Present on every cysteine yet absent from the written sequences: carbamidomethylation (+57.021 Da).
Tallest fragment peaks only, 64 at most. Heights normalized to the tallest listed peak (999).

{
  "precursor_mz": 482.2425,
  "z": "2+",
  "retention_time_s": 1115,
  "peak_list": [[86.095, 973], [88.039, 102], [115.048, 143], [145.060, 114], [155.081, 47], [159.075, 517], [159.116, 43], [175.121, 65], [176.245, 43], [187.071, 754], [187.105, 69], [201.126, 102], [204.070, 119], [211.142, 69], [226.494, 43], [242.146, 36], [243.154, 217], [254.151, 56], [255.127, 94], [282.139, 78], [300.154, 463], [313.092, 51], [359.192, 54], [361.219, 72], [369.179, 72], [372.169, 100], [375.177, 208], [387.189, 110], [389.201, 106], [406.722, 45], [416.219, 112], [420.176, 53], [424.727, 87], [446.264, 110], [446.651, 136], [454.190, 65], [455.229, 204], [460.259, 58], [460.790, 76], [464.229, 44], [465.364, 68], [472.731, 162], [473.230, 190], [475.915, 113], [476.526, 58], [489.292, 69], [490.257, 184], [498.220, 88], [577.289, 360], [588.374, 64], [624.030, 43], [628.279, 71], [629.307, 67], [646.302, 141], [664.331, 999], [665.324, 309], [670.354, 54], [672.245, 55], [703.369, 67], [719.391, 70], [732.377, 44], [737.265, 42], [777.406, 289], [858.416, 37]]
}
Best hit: DALSSESVR
Conf.: high, 99%
Modifications: none
Matched intensity: 58%
Bond coverage: 7 of 8
Order taken from the database: S7-V8
What each peak is: y6 = 664.33, imm L/I = 86.10, b2 = 187.07, a2 = 159.08, b3 = 300.15, y5 = 577.29, y7 = 777.41, p-H2O(2+) = 473.23, y4 = 490.26, y8-NH3(2+) = 416.22, b4 = 387.19, y7(2+) = 389.20, a1 = 88.04, y8(2+) = 424.73, b4-H2O = 369.18, y3 = 361.22, internal SV = 187.11, y1 = 175.12, a4 = 359.19

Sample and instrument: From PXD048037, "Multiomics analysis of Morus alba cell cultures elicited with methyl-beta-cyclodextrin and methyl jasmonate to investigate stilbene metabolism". Sampled organism(s): Morus alba. Recorded for this sample: material: suspension culture cells; extract: total protein, phenol extraction, tryptic digest. Proteolytic enzyme: trypsin. The fragmentation method was CID, and the measurements were made on 6550 iFunnel Q-TOF LC/MS.